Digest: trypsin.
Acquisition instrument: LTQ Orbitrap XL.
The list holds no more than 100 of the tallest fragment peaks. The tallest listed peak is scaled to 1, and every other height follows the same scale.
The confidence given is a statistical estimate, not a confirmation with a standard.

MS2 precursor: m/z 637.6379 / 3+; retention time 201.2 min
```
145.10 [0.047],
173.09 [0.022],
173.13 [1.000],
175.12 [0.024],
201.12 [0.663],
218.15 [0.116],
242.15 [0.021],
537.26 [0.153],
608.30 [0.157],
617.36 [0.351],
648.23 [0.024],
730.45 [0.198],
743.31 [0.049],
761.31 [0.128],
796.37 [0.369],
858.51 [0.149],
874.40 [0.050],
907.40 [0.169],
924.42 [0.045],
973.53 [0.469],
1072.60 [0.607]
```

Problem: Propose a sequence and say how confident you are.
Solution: TAEDC[Carbamidomethyl]ALLLQGMAGFDAK
Probability correct: 0.99
Not ruled out: none in contention

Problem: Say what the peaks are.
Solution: 145.10 a(2), 173.09 b(2), 201.12 y(2)-NH3, 218.15 y(2), 242.15 int LQ, 537.26 y(5), 608.30 y(6), 648.23 b(6), 743.31 b(7)-H2O, 761.31 b(7), 796.37 y(8), 874.40 b(8), 907.40 y(9)-NH3, 924.42 y(9)

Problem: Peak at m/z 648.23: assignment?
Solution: That's b(6) at m/z 648.23, in other words the first 6 residues (TAEDCA), charge 1+.

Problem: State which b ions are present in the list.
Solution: b2, b6, b7 and b8.

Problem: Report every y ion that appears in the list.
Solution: y2, y5, y6, y8 and y9.

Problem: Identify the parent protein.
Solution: Glutamyl-tRNA(Gln) amidotransferase subunit A (gatA, Q88PB9), residues 216 to 233.